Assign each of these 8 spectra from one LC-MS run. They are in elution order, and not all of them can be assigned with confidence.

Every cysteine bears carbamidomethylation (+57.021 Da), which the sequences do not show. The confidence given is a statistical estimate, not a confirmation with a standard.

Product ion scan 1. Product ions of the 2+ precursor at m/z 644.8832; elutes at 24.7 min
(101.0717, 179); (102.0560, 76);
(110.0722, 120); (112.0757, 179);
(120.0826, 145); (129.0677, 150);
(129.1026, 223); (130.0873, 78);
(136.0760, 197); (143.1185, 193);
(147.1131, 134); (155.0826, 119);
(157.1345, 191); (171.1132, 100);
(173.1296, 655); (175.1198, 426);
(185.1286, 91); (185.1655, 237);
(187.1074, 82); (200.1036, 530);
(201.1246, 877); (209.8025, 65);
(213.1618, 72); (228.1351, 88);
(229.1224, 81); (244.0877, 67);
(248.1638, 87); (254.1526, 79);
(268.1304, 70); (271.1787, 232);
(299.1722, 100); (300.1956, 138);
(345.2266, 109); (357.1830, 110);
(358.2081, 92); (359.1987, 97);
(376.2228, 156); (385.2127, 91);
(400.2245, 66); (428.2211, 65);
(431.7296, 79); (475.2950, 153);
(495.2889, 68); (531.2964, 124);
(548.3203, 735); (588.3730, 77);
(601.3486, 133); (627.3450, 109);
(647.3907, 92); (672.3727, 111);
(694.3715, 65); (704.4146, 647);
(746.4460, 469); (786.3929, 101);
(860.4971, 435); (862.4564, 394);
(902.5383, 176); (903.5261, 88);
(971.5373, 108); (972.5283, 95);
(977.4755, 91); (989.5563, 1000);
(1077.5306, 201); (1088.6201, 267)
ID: SLVSK[Formyl]GTLVQTK
Est. probability: 90%
Theoretical neutral mass: 1287.7398 Da
Interpreted peaks: {"101.07": "imm Q", "129.10": "y1-18", "130.09": "y1-17", "147.11": "y1", "173.13": "a2", "201.12": "b2", "248.16": "y2", "300.20": "b3", "358.21": "y3-18", "359.20": "y3-17", "376.22": "y3", "400.22": "int VSK[Formyl]G", "475.30": "y4", "495.29": "y9^2+", "588.37": "y5", "746.45": "y7", "902.54": "y8", "971.54": "y9-18", "972.53": "y9-17", "989.56": "y9", "1088.62": "y10"}

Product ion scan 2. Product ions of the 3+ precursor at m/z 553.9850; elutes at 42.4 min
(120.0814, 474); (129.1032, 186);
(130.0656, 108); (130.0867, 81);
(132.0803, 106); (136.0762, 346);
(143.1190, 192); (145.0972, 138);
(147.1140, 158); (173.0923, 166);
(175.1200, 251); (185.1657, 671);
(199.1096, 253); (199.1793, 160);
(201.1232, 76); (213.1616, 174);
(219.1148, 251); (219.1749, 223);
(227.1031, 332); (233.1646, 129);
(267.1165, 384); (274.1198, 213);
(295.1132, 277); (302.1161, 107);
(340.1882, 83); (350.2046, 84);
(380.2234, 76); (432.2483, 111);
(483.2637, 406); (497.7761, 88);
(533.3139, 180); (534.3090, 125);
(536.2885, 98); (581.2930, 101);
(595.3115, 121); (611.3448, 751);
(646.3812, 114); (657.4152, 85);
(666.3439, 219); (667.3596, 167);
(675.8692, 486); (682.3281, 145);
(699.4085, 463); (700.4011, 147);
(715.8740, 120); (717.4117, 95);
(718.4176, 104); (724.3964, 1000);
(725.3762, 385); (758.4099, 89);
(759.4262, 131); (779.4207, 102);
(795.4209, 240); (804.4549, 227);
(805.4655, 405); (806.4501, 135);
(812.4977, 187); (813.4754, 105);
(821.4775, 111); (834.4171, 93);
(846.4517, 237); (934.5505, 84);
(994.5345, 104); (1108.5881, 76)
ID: VIPELNGK[Methyl]LTGMAFR
Est. probability: 85%
Other possibilities: another sequence or form [15%]
Theoretical neutral mass: 1658.9178 Da
Interpreted peaks: {"120.08": "imm F", "175.12": "y1", "185.17": "a2", "213.16": "b2", "340.19": "int IPE", "483.26": "y13^3+", "497.78": "y9^2+", "581.29": "y5", "611.34": "y11^2+", "667.36": "y12-17^2+", "675.87": "y12^2+", "682.33": "y6", "715.87": "y13-17^2+", "724.40": "y13^2+", "795.42": "y7", "994.53": "y9", "1108.59": "y10"}

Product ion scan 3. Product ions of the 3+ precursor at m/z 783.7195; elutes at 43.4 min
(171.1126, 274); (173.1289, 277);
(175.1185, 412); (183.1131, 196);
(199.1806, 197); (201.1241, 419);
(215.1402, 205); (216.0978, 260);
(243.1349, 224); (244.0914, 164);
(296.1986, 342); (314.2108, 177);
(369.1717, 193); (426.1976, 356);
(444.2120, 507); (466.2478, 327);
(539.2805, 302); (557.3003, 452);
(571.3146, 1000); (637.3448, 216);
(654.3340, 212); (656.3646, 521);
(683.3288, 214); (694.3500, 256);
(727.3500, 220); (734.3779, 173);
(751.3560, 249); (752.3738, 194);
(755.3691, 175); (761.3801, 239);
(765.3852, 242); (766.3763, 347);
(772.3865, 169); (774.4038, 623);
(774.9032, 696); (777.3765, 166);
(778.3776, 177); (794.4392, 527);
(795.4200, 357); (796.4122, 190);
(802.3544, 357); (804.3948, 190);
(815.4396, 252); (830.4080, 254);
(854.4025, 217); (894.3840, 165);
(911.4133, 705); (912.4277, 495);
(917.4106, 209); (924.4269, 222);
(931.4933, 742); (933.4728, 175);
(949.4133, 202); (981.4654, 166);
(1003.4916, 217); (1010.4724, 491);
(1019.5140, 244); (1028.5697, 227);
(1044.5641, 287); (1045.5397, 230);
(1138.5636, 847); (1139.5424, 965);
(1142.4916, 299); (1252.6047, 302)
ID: VAMSHFEPNEYIHYDLLE[Methyl]K
Est. probability: 20%
Other possibilities: VAMSHFEPNEYIHYD[Methyl]LLEK [10%]; VAMSHFEPNEYIHYDLLEK[Methyl] [5%]; another sequence or form [65%]
Interpreted peaks (top candidate): {"171.11": "b2", "466.25": "y7^2+", "683.33": "y16^3+", "765.39": "y12-18^2+", "774.40": "y12^2+", "774.90": "y12^2+ 13C", "794.44": "y6", "802.35": "b7", "830.41": "y13-17^2+", "917.41": "b15^2+", "931.49": "y7", "1044.56": "y8", "1142.49": "b10"}

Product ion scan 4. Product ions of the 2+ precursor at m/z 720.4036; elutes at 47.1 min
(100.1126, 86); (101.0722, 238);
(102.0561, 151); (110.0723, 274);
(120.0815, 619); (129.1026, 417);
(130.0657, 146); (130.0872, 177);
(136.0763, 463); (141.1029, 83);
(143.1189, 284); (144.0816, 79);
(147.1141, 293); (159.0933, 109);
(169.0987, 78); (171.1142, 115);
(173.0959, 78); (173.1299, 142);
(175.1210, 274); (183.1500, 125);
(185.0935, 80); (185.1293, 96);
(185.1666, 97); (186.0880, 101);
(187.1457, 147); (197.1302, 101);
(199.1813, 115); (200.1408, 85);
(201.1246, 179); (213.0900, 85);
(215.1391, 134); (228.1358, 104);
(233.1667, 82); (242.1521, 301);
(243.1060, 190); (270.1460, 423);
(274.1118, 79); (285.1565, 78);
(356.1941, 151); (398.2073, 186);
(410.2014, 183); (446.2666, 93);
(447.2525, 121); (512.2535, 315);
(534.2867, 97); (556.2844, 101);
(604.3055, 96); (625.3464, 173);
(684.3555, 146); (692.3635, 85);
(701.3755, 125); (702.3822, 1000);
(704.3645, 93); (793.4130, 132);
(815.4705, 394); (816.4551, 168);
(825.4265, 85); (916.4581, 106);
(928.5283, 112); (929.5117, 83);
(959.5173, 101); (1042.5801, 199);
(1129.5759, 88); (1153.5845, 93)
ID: [Formyl]-GALQNIIPASTGAAK
Est. probability: 90%
Theoretical neutral mass: 1438.7780 Da
Interpreted peaks: {"101.07": "imm Q", "129.10": "y1-18", "130.09": "y1-17", "147.11": "y1", "200.14": "y2-18", "201.12": "y2-17", "242.15": "a3", "270.15": "b3", "356.19": "int LQN", "398.21": "b4", "447.25": "y5", "512.25": "b5", "534.29": "y6", "684.36": "y8-18", "702.38": "y8", "815.47": "y9", "928.53": "y10", "1042.58": "y11"}

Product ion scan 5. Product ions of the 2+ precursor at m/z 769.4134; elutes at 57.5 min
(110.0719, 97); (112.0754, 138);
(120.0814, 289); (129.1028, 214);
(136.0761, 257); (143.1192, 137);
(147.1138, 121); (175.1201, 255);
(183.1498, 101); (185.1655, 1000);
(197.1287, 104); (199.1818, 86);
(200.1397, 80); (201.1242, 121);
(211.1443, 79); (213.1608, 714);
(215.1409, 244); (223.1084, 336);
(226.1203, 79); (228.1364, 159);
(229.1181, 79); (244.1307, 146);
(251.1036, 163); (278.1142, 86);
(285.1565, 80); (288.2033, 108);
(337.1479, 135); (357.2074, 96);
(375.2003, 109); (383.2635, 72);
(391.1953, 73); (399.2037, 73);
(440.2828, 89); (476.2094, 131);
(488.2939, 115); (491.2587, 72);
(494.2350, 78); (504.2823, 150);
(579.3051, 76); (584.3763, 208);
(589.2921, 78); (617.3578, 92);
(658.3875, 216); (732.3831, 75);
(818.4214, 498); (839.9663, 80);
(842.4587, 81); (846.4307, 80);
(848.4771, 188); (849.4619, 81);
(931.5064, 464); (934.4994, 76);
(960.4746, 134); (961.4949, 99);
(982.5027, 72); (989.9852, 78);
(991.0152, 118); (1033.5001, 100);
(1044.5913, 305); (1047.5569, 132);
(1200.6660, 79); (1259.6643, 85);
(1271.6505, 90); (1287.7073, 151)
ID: SYSK[Formyl]LLCGLLAER
Est. probability: 90%
Theoretical neutral mass: 1536.7970 Da
Interpreted peaks: {"136.08": "imm Y", "175.12": "y1", "223.11": "a2", "251.10": "b2", "375.20": "y3", "383.26": "int K[Formyl]LL", "658.39": "y6", "818.42": "y7", "931.51": "y8", "1033.50": "b9-17", "1044.59": "y9", "1287.71": "y11"}

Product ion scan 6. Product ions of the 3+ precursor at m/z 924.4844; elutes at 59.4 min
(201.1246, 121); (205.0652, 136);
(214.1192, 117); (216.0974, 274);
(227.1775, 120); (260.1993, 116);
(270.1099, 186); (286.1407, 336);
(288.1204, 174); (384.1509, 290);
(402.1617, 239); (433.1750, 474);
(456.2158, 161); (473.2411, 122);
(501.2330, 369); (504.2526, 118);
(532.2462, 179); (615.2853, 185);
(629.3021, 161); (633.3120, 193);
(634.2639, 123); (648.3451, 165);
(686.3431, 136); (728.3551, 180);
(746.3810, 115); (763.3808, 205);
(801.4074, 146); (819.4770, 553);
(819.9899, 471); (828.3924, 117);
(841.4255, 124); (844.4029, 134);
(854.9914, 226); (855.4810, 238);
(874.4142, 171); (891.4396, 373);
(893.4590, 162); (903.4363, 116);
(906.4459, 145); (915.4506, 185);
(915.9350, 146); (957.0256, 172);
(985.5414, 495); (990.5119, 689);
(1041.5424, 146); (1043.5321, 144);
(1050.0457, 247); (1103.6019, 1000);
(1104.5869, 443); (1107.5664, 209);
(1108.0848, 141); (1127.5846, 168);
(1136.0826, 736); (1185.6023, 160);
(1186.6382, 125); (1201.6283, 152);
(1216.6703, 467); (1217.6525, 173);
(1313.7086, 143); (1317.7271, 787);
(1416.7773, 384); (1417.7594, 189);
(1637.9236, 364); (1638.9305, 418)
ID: DATNVGDEGGFAPNILENK[Methyl]EGLE[Methyl]LLK
Est. probability: 10%
Other possibilities: DATNVGDEGGFAPNILENK[Methyl]E[Methyl]GLELLK [10%]; DATNVGDEGGFAPNILE[Methyl]NK[Methyl]EGLELLK [10%]; another sequence or form [70%]
Interpreted peaks (top candidate): {"260.20": "y2", "270.11": "b3-18", "288.12": "b3", "384.15": "b4-18", "402.16": "b4", "501.23": "b5", "819.48": "y14^2+", "854.99": "y15^2+", "957.03": "y17^2+", "985.54": "y18^2+", "1041.54": "y19-17^2+", "1107.57": "y20^2+", "1127.58": "y21-17^2+", "1136.08": "y21^2+", "1185.60": "y22^2+", "1637.92": "y14", "1638.93": "y14 13C"}

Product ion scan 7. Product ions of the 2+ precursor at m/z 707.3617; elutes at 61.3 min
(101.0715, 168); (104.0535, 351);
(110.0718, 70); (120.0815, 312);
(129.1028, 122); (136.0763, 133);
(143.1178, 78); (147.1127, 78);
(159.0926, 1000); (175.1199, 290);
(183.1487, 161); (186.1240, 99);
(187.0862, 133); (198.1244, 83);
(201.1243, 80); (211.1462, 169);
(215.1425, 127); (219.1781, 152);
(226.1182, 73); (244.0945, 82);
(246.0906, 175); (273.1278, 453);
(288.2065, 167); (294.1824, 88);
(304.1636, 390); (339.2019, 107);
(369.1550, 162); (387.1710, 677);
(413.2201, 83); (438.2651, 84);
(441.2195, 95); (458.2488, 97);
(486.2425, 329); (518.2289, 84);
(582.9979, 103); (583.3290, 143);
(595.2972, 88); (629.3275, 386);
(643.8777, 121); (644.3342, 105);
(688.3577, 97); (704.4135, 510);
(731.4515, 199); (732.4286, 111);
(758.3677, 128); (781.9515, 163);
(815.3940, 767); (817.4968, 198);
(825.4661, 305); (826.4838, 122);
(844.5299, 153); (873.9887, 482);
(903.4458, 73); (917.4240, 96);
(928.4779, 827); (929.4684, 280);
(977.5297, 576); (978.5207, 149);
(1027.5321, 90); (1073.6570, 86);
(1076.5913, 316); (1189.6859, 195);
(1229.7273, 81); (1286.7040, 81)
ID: [Formyl]-IMNVIGEPIDER
Est. probability: 85%
Other possibilities: another sequence or form [15%]
Theoretical neutral mass: 1412.6970 Da
Interpreted peaks: {"104.05": "imm M", "175.12": "y1", "273.13": "b2", "304.16": "y2", "387.17": "b3", "458.25": "a4", "486.24": "b4", "629.33": "y5", "758.37": "y6", "815.39": "y7", "928.48": "y8"}

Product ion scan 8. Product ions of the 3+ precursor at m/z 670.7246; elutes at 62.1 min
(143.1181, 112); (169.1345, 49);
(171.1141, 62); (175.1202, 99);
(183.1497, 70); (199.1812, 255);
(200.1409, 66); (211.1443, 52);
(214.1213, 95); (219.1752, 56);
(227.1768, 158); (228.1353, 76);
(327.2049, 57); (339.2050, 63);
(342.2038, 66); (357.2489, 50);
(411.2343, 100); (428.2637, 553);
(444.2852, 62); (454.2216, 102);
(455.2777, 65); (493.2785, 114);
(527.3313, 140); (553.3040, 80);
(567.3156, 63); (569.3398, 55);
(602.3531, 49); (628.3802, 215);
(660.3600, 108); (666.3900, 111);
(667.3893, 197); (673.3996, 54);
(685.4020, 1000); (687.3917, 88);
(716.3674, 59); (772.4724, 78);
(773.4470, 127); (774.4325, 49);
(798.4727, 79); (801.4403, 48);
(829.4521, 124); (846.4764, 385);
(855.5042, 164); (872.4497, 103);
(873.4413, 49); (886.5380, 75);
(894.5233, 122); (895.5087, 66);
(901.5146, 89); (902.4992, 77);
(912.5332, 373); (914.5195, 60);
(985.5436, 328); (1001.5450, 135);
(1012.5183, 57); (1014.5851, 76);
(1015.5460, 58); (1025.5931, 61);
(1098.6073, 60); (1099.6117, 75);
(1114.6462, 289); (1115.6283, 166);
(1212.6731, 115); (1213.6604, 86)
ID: LPLQDVYK[Formyl]IGGIGTVPVGR
Est. probability: 90%
Theoretical neutral mass: 2009.1310 Da
Interpreted peaks: {"143.12": "int IG-28", "171.11": "int IG", "175.12": "y1", "183.15": "a2", "211.14": "b2", "228.14": "int IGG", "327.20": "int K[Formyl]IG", "339.21": "int PLQ", "411.23": "y4-17", "428.26": "y4", "493.28": "b8^2+", "527.33": "y5", "553.30": "int PLQDV", "567.32": "b5", "628.38": "y6", "666.39": "b6", "667.39": "y7-18", "685.40": "y7", "716.37": "int PLQDVY", "798.47": "y8", "829.45": "b7", "855.50": "y9", "894.52": "y10-18", "895.51": "y10-17", "912.53": "y10", "985.54": "b8", "1025.59": "y11", "1098.61": "b9", "1099.61": "b9 13C", "1212.67": "b11"}

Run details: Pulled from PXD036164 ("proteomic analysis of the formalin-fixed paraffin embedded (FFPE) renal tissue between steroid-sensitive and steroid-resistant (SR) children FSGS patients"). The biological material was derived from Homo sapiens. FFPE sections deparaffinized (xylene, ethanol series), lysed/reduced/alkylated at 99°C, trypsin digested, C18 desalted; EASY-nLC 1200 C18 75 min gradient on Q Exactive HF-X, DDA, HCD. Peptides were produced with trypsin as the protease. Tandem mass spectra were obtained by HCD.